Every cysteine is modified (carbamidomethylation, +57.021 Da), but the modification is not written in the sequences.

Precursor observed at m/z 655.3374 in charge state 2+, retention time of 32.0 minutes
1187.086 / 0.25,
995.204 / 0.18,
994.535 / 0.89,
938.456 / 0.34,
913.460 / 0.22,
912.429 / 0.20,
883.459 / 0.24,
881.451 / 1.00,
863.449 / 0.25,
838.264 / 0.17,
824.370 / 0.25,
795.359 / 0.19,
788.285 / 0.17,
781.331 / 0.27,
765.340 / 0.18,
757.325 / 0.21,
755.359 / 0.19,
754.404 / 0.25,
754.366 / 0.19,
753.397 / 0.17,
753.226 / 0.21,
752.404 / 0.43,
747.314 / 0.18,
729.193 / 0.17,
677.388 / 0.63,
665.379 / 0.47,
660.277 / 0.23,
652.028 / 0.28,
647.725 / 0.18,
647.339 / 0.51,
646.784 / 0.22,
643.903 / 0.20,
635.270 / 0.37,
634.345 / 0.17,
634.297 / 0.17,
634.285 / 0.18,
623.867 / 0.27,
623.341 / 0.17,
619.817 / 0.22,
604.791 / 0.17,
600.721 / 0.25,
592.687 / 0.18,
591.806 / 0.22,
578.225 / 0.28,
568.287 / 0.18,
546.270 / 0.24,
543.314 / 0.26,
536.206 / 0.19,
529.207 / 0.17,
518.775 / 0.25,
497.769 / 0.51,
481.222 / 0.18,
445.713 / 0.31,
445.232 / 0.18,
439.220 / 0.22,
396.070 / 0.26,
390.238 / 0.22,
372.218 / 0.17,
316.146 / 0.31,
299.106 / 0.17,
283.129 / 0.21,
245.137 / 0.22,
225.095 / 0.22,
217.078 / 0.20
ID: SEVIESHRPQK
Conf.: 99%
Also possible: none
Mods: none | Chemical formula: C55H92N18O19 | Calculated mass: 1308.6786 Da | Intensity explained: 27% | Cleavages seen: 6 of 10 | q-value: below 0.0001 | Termini: one end was not made by the enzyme
Assignments:
y3: 372.22
y5: 665.38
y6: 752.40
y7: 881.45
y8: 994.54
y8²⁺: 497.77
b2: 217.08
b3: 316.15
b8: 938.46
y7-H2O: 863.45

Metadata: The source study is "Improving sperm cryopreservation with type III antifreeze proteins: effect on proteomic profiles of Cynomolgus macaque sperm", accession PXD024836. Sample details: organism: Macaca fascicularis; material: sperm. Digestion protease: trypsin. Instrument used: timsTOF Pro.